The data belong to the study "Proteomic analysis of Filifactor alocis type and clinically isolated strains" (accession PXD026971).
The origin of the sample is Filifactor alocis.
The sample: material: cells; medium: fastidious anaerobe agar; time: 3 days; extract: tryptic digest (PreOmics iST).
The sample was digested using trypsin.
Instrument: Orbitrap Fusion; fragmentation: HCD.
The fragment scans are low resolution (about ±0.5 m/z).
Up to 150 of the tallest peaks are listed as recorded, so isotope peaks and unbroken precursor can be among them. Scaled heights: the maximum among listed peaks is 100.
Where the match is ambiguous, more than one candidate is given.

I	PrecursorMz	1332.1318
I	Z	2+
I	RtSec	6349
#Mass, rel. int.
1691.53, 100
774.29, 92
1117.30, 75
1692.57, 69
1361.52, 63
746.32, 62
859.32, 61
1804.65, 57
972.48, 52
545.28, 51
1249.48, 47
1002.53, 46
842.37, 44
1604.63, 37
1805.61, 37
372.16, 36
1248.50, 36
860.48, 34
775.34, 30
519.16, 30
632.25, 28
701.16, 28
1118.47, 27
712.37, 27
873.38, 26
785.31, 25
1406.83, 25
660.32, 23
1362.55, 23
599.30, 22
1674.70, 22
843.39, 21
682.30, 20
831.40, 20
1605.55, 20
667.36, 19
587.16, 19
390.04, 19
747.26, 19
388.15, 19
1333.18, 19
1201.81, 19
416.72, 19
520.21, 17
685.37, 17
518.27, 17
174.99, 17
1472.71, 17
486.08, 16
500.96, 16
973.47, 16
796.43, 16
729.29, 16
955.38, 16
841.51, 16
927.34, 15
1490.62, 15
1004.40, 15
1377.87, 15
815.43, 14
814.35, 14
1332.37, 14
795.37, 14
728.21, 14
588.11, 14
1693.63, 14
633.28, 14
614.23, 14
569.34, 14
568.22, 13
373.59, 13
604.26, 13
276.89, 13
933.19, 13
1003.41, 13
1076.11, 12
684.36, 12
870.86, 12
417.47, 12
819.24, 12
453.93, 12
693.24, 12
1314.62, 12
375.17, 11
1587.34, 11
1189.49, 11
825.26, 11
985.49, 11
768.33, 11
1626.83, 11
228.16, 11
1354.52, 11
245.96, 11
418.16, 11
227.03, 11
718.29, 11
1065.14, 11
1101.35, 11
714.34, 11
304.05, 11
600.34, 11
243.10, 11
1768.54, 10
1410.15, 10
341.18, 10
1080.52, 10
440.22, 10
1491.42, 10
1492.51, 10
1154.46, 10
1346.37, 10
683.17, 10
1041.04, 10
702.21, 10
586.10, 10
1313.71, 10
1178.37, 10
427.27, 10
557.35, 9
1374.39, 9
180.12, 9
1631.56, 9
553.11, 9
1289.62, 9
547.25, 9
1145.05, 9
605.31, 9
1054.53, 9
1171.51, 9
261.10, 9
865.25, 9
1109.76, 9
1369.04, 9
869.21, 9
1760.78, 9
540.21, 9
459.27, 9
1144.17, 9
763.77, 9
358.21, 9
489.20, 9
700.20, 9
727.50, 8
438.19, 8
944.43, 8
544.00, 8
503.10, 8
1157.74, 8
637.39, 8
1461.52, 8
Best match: LEEM[+15.9949]LNIISNELMDEVNDQLER (0.99)
Chemical formula: C110H183N29O43S2; Calculated monoisotopic mass: 2662.2466 Da; Precursor mass error: +0.9 ppm; Intensity explained: 52%; Bond coverage: 19 of 21; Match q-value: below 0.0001; Protein's organism: Filifactor alocis; Order not fixed by the main ion series: L1-E2, Q19-L20
Marked peaks:
- y(1), 174.99
- b(2), 243.10
- y(2), 304.05
- b(3), 372.16
- b(4), 519.16
- y(4), 545.28
- a(5), 604.26
- b(5)-H2O, 614.23
- b(5), 632.25
- b(5) M+1, 633.28
- y(5), 660.32
- a(6), 718.29
- b(6)-H2O, 728.21
- b(6)-NH3, 729.29
- b(6), 746.32
- b(6) M+1, 747.26
- y(6), 774.29
- y(6) M+1, 775.34
- a(7), 831.40
- b(7)-NH3, 842.37
- b(7)-NH3 M+1, 843.39
- b(7), 859.32
- b(7) M+1, 860.48
- y(7), 873.38
- a(8), 944.43
- b(8)-NH3, 955.38
- b(8), 972.48
- b(8) M+1, 973.47
- y(8), 1002.53
- y(8) M+1, 1003.41
- y(9), 1117.30
- y(9) M+1, 1118.47
- y(10), 1248.50
- y(11), 1361.52
- y(11) M+1, 1362.55
- y(12), 1490.62
- y(12) M+1, 1491.42
- y(13), 1604.63
- y(13) M+1, 1605.55
- y(14)-NH3, 1674.70
- y(14), 1691.53
- y(14) M+1, 1692.57
- y(15), 1804.65
- y(15) M+1, 1805.61